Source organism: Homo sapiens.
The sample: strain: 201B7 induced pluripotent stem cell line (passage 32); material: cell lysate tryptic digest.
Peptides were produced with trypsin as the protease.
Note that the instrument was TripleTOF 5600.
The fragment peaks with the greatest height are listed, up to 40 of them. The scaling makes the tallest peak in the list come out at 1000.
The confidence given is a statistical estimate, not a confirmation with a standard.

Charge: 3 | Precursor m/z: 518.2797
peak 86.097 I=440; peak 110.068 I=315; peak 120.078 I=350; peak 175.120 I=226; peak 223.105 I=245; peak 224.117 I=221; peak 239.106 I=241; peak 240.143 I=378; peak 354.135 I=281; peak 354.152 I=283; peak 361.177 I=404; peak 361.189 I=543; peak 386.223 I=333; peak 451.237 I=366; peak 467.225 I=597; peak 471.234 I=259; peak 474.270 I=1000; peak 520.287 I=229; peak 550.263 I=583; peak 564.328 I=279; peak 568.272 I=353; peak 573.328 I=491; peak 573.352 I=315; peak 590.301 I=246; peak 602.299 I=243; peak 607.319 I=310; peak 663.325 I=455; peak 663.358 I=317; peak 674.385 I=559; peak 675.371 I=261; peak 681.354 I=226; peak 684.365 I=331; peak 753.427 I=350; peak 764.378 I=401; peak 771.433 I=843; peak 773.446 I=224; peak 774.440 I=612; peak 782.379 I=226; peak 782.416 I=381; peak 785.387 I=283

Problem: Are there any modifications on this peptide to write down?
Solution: The answer is no.

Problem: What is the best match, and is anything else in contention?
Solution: DTHLTITPTVLGER
Match probability: 99%
Close rivals: nothing close

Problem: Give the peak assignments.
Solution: y1 175.120, y3 361.189, y4 474.270, y5 573.328, y6 674.385, y7 771.433, y7 2+ 386.223, b3 354.135, b4 467.225, b5 568.272, b6 681.354, b7 782.416, y7-H2O 753.427, b5-H2O 550.263, b6-H2O 663.358, Imm-L/I 86.097